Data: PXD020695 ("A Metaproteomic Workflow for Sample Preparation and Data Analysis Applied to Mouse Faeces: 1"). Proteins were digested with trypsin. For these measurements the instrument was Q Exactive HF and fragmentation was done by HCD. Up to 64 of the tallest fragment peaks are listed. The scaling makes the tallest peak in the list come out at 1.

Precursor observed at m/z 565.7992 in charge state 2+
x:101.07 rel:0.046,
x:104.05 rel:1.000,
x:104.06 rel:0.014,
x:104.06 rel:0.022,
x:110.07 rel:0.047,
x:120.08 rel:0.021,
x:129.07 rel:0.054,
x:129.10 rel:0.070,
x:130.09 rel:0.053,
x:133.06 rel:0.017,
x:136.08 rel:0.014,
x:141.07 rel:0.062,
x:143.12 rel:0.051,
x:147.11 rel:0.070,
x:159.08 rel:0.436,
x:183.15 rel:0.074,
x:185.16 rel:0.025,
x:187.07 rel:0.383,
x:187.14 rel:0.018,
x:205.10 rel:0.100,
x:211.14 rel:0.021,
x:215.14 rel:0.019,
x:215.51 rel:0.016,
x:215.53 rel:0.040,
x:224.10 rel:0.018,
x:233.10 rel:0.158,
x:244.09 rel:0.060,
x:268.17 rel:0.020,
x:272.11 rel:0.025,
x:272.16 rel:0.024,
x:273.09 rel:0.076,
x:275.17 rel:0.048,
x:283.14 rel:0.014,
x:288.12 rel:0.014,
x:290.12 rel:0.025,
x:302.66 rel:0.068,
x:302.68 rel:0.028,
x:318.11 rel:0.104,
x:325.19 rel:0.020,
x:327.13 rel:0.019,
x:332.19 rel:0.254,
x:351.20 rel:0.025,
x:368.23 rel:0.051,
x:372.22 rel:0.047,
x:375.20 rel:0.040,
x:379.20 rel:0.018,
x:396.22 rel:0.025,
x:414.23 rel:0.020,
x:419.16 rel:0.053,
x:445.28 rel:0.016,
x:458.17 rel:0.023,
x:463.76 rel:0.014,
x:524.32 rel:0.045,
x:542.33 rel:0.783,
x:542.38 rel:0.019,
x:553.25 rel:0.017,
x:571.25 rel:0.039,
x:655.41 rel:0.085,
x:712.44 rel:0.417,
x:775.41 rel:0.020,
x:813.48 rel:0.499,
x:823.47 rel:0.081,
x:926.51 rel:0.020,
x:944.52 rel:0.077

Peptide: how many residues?
12 residues.

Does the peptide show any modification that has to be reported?
None to report.

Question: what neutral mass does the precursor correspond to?
Take the m/z, subtract 1.00728, multiply what remains by 2, and you get 1129.584 Da.

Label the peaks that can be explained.
104.05 [immonium M], 542.33 [y6], 813.48 [y9], 159.08 [a2], 712.44 [y8], 187.07 [b2], 332.19 [y4], 233.10 [int MT], 318.11 [b3], 205.10 [int MT-CO], 655.41 [y7], 944.52 [y10], 183.15 [int LP-CO], 129.10 [y1-H2O], 147.11 [y1], 129.07 [int GA], 419.16 [b4], 130.09 [y1-NH3], 275.17 [y3], 101.07 [int GA-CO], 571.25 [b6-H2O], 290.12 [a3], 396.22 [int PIGGA], 272.16 [int TGL], 458.17 [b5-H2O], 211.14 [int LP], 325.19 [int PIGG], 926.51 [y10-H2O], 268.17 [int GLP], 445.28 [y5], 463.76 [y10-H2O²⁺]

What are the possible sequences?
DAMTGLPIGGAK
Posterior probability: 0.99

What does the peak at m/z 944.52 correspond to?
The signal at m/z 944.52 corresponds to y10, namely the last 10 residues (MTGLPIGGAK), charge 1+.